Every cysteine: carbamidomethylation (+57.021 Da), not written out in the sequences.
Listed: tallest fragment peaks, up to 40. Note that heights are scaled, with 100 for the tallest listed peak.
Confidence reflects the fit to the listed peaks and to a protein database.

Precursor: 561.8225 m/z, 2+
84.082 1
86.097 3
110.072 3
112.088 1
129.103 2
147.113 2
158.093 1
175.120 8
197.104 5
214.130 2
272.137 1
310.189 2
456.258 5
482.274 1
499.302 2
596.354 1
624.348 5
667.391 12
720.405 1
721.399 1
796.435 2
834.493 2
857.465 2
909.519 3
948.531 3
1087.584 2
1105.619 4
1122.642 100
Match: GRIEPAPLNR
Probability: 99%
PTMs: none
Monoisotopic mass: 1121.6305 Da
Precursor error: -0.1 ppm
Bond coverage: 7 of 9
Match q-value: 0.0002
Protein: Endonuclease YhcR (yhcR2, A0ABY3ZAI3)
Location: 589-598
Taxon: Streptomyces rimosus
Observed mass: 1121.630 Da
Matched peaks:
imm L/I: 86.097
imm R-NH3: 112.088
y(1)-NH3: 158.093
y(1): 175.120
b(2)-NH3: 197.104
b(2): 214.130
y(2)-NH3: 272.137
b(3)-NH3: 310.189
b(4): 456.258
y(4)-NH3: 482.274
y(4): 499.302
a(6): 596.354
b(6): 624.348
y(6): 667.391
b(7): 721.399
y(7): 796.435
b(8): 834.493
y(8): 909.519
b(9): 948.531
parent: 1122.642

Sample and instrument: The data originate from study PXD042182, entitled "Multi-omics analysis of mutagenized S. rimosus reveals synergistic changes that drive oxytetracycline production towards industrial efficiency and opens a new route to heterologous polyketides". The sample derives from Streptomyces rimosus subsp. rimosus. Sample details: material: cells. The peptides come from proteins digested with trypsin. Measurements were performed with Q Exactive HF as the instrument. The software merged each recognised isotope cluster into one peak at charge 1.